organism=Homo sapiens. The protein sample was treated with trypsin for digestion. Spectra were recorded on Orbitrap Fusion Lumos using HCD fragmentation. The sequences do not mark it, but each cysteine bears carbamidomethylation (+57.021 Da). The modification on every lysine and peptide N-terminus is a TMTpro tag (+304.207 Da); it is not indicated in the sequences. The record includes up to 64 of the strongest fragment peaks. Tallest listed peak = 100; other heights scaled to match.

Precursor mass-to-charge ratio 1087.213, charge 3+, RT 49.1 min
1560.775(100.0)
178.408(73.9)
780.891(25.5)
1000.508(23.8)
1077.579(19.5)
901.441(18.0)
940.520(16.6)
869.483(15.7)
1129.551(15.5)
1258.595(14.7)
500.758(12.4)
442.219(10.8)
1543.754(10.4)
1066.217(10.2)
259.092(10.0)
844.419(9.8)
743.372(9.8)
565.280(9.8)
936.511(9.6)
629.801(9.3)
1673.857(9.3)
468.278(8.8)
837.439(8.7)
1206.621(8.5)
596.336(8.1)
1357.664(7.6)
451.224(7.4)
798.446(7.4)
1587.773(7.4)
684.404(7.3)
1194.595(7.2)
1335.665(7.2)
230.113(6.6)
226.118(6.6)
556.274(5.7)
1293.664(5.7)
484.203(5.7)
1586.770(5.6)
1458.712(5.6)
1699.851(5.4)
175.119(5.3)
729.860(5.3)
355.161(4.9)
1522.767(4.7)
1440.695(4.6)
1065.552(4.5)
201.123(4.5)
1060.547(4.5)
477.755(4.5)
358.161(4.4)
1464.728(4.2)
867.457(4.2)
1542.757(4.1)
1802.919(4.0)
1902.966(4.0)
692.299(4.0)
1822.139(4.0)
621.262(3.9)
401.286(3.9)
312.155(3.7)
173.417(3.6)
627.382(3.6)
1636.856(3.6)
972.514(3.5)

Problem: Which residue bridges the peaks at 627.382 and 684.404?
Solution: The separation is 57.022, consistent with glycine (G) at residue mass 57.021.

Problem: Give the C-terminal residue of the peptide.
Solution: Arginine (R)

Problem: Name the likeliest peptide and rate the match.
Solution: {"YQM[Oxidation]TGVEEVTQIPQEEHAANGPELLR": "99%"}

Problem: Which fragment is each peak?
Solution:
175.119	y1 +R
401.286	y3 +LL
627.382	y5 +PE
684.404	y6 +G
798.446	y7 +N
869.483	y8 +A
940.520	y9 +A
1077.579	y10 +H
1206.621	y11 +E
1335.665	y12 +E
1560.775	y14 +PQ
780.891	y14++
1673.857	y15 +I
837.439	y15++
1902.966	y17 +TQ
468.278	b1 +Y
596.336	b2 +Q
743.372	b3 +M[Oxidation]
844.419	b4 +T
901.441	b5 +G
1000.508	b6 +V
1129.551	b7 +E
1258.595	b8 +E
1357.664	b9 +V
1458.712	b10 +T
1586.770	b11 +Q
1699.851	b12 +I
1060.547	y10-NH3
1542.757	y14-H2O
1543.754	y14-NH3
936.511	b6-CH4SO
1065.552	b7-CH4SO
1194.595	b8-CH4SO
1293.664	b9-CH4SO
1440.695	b10-H2O
1522.767	b11-CH4SO
972.514	a6
201.123	internal-VT
226.118	internal-PQ
230.113	internal-TQ
259.092	internal-EE
355.161	internal-PQE
358.161	internal-VEE
484.203	internal-PQEE
621.262	internal-PQEEH
692.299	internal-PQEEHA
1587.773	b11 isotope

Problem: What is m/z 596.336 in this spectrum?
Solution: Identity of m/z 596.336: b2 - the first 2 residues (YQ), charge 1+.